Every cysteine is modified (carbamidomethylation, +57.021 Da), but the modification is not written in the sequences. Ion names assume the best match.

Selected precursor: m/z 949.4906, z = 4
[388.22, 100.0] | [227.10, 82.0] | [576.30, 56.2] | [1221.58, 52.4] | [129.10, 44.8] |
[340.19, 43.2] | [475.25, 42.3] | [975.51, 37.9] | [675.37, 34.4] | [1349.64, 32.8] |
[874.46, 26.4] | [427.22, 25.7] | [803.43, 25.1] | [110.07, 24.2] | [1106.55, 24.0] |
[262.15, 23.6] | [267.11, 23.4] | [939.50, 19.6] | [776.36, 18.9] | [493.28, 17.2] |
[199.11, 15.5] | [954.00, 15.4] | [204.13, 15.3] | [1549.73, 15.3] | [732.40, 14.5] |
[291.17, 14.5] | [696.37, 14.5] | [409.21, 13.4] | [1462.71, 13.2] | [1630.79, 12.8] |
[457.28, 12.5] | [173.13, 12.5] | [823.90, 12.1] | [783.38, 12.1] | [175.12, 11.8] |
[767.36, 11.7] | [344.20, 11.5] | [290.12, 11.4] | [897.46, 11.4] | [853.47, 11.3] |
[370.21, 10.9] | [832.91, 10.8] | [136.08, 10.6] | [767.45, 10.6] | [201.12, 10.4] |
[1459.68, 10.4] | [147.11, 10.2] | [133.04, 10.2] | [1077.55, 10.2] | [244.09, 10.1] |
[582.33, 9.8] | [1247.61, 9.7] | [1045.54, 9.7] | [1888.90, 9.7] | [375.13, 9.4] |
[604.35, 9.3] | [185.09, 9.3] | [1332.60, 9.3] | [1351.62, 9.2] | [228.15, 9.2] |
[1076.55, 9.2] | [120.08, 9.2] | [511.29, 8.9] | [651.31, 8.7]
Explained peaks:
y1 +K	147.11
y2 +G	204.13
y3 +S	291.17
y4 +P	388.22
y5 +S	475.25
y6 +T	576.30
y7 +V	675.37
y8 +Q	803.43
y9 +A	874.46
y10 +T	975.51
y11 +M	1106.55
y12 +D	1221.58
y13 +Q	1349.64
y14 +I	1462.71
b2 +RA	228.15
b5 +PSV	511.29
b6 +A	582.33
b7 +N	696.37
b10 +VGS	939.50
b11 +H	1076.55
b13 +CD	1351.62
b15^2 +LS	776.36
b16^2 +L	832.91
y1-18	129.10
y4-18	370.21
y13-17	1332.60
b15-18^2	767.36
b16-18^2	823.90
LS-28 internal	173.13
PS internal	185.09
PE-28 internal	199.11
LS internal	201.12
PE internal	227.10
QD internal	244.09
IPE internal	340.19
QDM internal	375.13
PEIS internal	427.22
Imm-H	110.07
Imm-C(cam)	133.04
b11 13C	1077.55
First choice: RAPSVANVGSHCDLSLKIPEISIQDMTAQVTSPSGK isolated at M+1 [good]
Mods: only the fixed ones; Molecular formula: C160H269N47O55S2; Matched intensity: 76%; Bond coverage: 23 of 35; Source protein: Filamin-A (FLNA, P21333); Location: 2149-2184; Organism: Homo sapiens; Residues the ladder does not order: R1-A2, P3-V5, V8-S10, C12-D13, L14-S15, K17-S22

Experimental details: The sample derives from Homo sapiens. Conditions of this sample: clinical group: histologically normal; time: adult; material: rectum; extract: basic reversed-phase peptide fractionation; method: basic reversed-phase fractionation, LTQ Orbitrap Elite; fraction: 02. The proteins were cleaved with trypsin. Fragmentation | HCD.